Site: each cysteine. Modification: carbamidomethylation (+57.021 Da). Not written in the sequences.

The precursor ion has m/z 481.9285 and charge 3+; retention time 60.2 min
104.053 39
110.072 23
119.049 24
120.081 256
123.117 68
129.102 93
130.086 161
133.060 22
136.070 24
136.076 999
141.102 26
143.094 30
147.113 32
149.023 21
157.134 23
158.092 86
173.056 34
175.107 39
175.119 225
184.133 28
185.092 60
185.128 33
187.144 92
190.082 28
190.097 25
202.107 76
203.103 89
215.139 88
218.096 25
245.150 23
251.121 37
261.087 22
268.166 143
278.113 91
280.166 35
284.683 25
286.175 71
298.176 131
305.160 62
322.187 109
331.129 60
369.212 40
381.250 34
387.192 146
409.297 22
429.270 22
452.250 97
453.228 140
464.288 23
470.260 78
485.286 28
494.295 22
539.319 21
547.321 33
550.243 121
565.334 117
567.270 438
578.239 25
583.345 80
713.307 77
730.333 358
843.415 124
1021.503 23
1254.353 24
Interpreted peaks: imm. M (104.053); imm. F (120.081); imm. Y (136.076); int. IA-CO (157.134); y1-NH3 (158.092); a2 (175.107); y1 (175.119); b2-H2O (185.092); int. IA (185.128); int. TI-CO (187.144); b2 (203.103); int. TI (215.139); int. TIA-H2O (268.166); int. YN (278.113); int. TIA (286.175); b3-H2O (298.176); y2-NH3 (305.160); y2 (322.187); b4-H2O (369.212); y3 (453.228); b5-H2O (470.260); y4-NH3 (550.243); y4 (567.270); b6-H2O (583.345); y5-NH3 (713.307); y5 (730.333); y6 (843.415)
Proposed peptide: TTIATLLYNMFR
How sure: confident
Molecular formula: C66H106N16O18S
Calculated mass: 1442.7592 Da
Mass error: +3.1 ppm
Matched intensity: 72%
Bonds covered: 7 of 11
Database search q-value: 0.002
Neutral mass: 1442.764 Da
Order not fixed by the main ion series: I3-L6

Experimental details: The proteins underwent trypsin digestion. Instrument: Q Exactive, HCD.